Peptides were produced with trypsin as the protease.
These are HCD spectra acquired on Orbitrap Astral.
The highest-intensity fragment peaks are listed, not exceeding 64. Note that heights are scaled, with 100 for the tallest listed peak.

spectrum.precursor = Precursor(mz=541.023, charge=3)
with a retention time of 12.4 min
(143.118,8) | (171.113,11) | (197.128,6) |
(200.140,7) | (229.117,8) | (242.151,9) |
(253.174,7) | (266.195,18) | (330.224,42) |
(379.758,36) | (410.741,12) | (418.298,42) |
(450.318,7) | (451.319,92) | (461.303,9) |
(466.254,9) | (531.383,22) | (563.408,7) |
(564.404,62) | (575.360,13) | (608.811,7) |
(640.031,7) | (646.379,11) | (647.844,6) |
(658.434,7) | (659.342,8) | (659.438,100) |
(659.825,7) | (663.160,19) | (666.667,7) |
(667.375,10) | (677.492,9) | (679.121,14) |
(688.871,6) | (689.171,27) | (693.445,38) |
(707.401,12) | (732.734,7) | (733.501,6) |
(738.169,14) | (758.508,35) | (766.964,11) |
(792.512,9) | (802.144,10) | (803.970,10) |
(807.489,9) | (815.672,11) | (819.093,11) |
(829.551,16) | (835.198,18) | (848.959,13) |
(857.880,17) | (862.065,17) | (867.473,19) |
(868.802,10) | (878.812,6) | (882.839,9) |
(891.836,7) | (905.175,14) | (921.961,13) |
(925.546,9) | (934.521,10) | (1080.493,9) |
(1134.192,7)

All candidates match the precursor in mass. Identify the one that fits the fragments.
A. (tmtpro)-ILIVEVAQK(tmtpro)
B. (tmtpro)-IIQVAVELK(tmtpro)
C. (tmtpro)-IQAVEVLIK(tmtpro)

Chosen: B ((tmtpro)-IIQVAVELK(tmtpro)). Matches among the b and y ions: 3 for A, 9 for B and 4 for C.

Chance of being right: 0.99
Fragment matches: 418.298 -> b1+, 451.319 -> y1+, 531.383 -> b2+, 564.404 -> y2+, 659.438 -> b3+, 693.445 -> y3+, 758.508 -> b4+, 792.512 -> y4+, 829.551 -> b5+